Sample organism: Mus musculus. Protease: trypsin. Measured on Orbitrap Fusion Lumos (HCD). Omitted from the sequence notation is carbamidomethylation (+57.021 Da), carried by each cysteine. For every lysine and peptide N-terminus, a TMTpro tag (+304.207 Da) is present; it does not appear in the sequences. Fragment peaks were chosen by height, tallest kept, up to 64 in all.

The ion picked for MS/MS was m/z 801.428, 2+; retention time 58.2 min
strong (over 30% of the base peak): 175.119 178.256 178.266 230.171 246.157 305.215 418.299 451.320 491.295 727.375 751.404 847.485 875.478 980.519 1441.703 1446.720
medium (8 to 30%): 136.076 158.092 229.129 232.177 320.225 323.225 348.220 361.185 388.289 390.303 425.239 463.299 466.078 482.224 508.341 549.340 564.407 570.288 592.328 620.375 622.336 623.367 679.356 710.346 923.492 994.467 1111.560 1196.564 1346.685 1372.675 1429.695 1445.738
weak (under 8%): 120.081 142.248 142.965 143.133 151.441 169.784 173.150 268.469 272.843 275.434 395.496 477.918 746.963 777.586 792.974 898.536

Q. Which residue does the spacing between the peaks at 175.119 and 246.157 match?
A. The separation is 71.038, consistent with alanine (A) at residue mass 71.037.

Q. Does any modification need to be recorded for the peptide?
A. Yes, specifically deamidation on N10.

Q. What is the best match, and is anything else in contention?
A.
1. WMGPVPPTAN(+0.98)AR (high, 98%)

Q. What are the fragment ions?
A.
- 175.119: y1 +R
- 246.157: y2 +A
- 361.185: y3 +N(+0.98)
- 727.375: y7
- 923.492: y9 +PV
- 980.519: y10 +G
- 1111.560: y11 +M
- 491.295: b1 +W
- 622.336: b2 +M
- 679.356: b3 +G
- 875.478: b5 +PV
- 158.092: y1-NH3
- 229.129: y2-NH3
- 710.346: y7-NH3
- 463.299: a1
- 847.485: a5
- 482.224: internal PPTAN(+0.98)
- 305.215: tag ion

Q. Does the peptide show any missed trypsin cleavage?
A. Zero.

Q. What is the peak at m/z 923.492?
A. What appears at m/z 923.492 is y9, namely the last 9 residues (PVPPTANAR), charge 1+.

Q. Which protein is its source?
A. Glutathione S-transferase kappa 1 (Gstk1, Q9DCM2), residues 214 to 225.

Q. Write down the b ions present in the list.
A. b1, b2, b3 and b5.